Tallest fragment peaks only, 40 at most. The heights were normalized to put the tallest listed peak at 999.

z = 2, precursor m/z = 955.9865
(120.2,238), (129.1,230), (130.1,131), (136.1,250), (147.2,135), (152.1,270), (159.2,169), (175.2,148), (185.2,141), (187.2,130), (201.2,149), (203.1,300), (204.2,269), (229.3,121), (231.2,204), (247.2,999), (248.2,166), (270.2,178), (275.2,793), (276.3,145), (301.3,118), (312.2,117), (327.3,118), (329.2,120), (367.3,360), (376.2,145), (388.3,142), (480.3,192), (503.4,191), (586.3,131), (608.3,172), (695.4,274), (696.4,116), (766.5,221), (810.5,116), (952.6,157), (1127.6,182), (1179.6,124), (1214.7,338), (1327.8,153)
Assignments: y1 +K at 147.2, y2 +G at 204.2, y3 +Y at 367.3, y4 +L at 480.3, y6 +GA at 608.3, y7 +S at 695.4, y8 +A at 766.5, y9 +W at 952.6, y12 +GGL at 1179.6, b2 +[+26.0157]-TF at 275.2, b3 +L at 388.3, b4 +D at 503.4, y1-18 at 129.1, y2-17 at 187.2, b10-18 at 1127.6, a2 at 247.2, F immonium at 120.2, Y immonium at 136.1, W immonium at 159.2, y7 isotope at 696.4
Interpretation: [+26.0157]-TFLDQTGGLWASGALYGK
Reliability: 0.85
Modified residues: an acetaldehyde adduct on the N-terminus | Precursor error: +0.5 ppm | Bonds covered: 12 of 17 | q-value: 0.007 | Order not shown by the fragments: T1-F2, Q5-T6, G7-L9, G13-A14

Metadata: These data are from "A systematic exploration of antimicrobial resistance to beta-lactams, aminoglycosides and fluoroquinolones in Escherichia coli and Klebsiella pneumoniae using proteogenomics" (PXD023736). Material from Escherichia coli was analysed. Sample conditions: material: cell pellet; medium: Mueller-Hinton II broth; time: overnight culture. The proteins underwent trypsin digestion. Fragment spectra were generated by HCD and measured on Orbitrap Fusion Lumos. Fragment m/z values are accurate only to about 0.5.